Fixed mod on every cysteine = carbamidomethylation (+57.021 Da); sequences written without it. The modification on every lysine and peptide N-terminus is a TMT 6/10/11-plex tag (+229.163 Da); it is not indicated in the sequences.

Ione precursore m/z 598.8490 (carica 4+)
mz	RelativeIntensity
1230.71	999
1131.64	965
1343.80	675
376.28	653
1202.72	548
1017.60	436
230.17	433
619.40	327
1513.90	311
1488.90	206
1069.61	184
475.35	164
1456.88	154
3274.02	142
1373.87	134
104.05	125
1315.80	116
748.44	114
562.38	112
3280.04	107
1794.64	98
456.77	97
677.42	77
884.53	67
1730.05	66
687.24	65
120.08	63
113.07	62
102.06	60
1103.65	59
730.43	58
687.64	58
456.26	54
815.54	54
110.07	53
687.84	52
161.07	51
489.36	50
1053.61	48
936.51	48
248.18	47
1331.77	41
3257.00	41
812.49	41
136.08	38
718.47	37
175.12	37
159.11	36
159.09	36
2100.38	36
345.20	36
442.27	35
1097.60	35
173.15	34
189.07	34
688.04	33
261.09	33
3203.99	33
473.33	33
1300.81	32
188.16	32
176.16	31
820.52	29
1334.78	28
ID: DIKSDNVLLGMEGSVK [confident]
Monoisotopic mass: 2391.3652 Da | Precursor mass error: +0.7 ppm | Cleavages seen: 13 of 15 | Source protein: Serine/threonine-protein kinase PAK 2 (PAK2, Q13177) | Protein positions: 368-383
Explained peaks:
* 1230.71 = b7+
* 1131.64 = b6+
* 1343.80 = b8+
* 376.28 = y1+
* 1202.72 = a7+
* 1017.60 = b5+
* 230.17 = cleaved tag
* 619.40 = y4+
* 1513.90 = b10+
* 475.35 = y2+
* 1456.88 = b9+
* 104.05 = M immonium
* 1315.80 = a8+
* 748.44 = y5+
* 562.38 = y3+
* 102.06 = E immonium
* 1103.65 = a6+
* 730.43 = y5-H2O+
* 815.54 = b3+
* 161.07 = int GM-CO
* 936.51 = y7+
* 345.20 = b1+
* 189.07 = int GM
* 261.09 = int ME

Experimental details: The sample derives from Homo sapiens. Conditions of this sample: strain: iPSC line with NKX2-1 GFP and SFTPC tdTomato reporters; material: iPSC-derived alveolar epithelial type 2 cells; genotype: doxycycline-inducible KRAS G12D in AAVS1; extract: whole proteome; tmt mix: doxycycline vs vehicle. Digestion enzyme: trypsin. Instrument of acquisition: Q Exactive HF-X. Fragments with a clear isotope pattern were recalculated as singly charged ions.